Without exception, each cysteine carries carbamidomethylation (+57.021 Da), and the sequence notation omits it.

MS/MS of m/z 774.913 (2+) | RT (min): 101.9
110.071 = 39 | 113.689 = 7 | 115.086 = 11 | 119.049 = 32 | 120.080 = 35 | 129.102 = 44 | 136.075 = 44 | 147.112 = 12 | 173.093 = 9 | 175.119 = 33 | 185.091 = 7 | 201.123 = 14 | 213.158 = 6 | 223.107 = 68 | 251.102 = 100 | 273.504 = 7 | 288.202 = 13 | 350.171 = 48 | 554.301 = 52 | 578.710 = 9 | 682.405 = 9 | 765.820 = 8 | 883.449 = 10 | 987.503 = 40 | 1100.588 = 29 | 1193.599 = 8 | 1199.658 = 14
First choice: SYVVLSW(diox)KPPGQR
Posterior probability: 0.90
Modified residues: dioxidation on W7; Elemental formula: C71H109N19O20; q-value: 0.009; Taxon: Mus musculus; Neutral mass: 1547.811 Da; Residues the ladder does not order: S1-Y2, S6-W7, P9-Q12
What each peak is: 175.12 y1 | 554.30 y5 | 682.41 y6 | 987.50 y8 | 1100.59 y9 | 1199.66 y10 | 251.10 b2 | 350.17 b3 | 883.45 y7-NH3 | 223.11 a2 | 201.12 int. LS | 136.08 immonium Y

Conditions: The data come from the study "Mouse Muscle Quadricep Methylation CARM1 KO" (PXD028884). This sample is of Mus musculus origin. Experimental condition: material: quadriceps muscle; genotype: CARM1 muscle knockout; extract: monomethyl arginine immunoaffinity enrichment. The digest was prepared with trypsin. For these measurements the instrument was Q Exactive HF and fragmentation was done by HCD.